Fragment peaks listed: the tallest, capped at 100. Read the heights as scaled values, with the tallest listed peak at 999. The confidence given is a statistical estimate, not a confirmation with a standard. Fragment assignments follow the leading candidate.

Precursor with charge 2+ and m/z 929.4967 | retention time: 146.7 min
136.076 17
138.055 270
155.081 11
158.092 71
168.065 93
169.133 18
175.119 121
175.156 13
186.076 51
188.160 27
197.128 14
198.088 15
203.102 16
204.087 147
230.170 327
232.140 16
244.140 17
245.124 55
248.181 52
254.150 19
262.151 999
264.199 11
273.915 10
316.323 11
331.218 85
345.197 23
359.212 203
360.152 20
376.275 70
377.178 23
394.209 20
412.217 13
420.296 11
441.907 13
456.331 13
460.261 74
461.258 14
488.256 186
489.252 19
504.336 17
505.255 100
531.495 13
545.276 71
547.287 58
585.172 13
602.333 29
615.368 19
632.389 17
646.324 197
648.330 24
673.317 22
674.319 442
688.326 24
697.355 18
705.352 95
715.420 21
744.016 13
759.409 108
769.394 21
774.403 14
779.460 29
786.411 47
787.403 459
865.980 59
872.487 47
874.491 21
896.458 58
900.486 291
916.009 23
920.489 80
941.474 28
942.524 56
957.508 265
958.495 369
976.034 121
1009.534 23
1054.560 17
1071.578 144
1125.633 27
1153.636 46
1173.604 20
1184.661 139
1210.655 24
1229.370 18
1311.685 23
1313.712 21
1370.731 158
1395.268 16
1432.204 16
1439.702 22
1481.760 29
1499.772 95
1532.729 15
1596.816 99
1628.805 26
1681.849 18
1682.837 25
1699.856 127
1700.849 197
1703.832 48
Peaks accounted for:
175.119,y1+
262.151,y2+
377.178,y3+
547.287,y5+
648.330,y6+
705.352,y7+
958.495,y10+
1071.578,y11+
1184.661,y12+
1313.712,y13+
1370.731,y14+
1499.772,y15+
359.212,b1+
488.256,b2+
545.276,b3+
674.319,b4+
787.403,b5+
900.486,b6+
957.508,b7+
1054.560,b8+
1153.636,b9+
1210.655,b10+
158.092,y1-NH3+
244.140,y2-H2O+
245.124,y2-NH3+
360.152,y3-NH3+
688.326,y7-NH3+
786.411,y8-H2O+
941.474,y10-NH3+
1481.760,y15-H2O+
769.394,b5-H2O+
331.218,a1+
460.261,a2+
646.324,a4+
759.409,a5+
872.487,a6+
1125.633,a9+
920.489,p-H2O++
155.081,GP internal
169.133,PV-CO internal
197.128,PV internal
254.150,GPV internal
412.217,PVGTG internal
230.170,intact tag
Candidate: (+229.16)-EEGELIGPVGTGLDSR
ID confidence: probable
Runners-up: n/a
Monoisotopic mass: 1856.9683 Da; Intensity explained: 71%; Backbone bonds with an ion: 14 of 15; Species: Homo sapiens; Measured neutral mass: 1856.979 Da

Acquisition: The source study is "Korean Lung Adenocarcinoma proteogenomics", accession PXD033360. The sample was obtained from Homo sapiens. Conditions of this sample: material: lung tissue; clinical group: never-smoker lung adenocarcinoma without EGFR or ALK alteration; extract: tryptic peptides, high-pH reversed-phase fraction, global proteome; fraction: 11. Peptides were generated by digestion with trypsin. MS2 spectra: HCD, acquired on Q Exactive.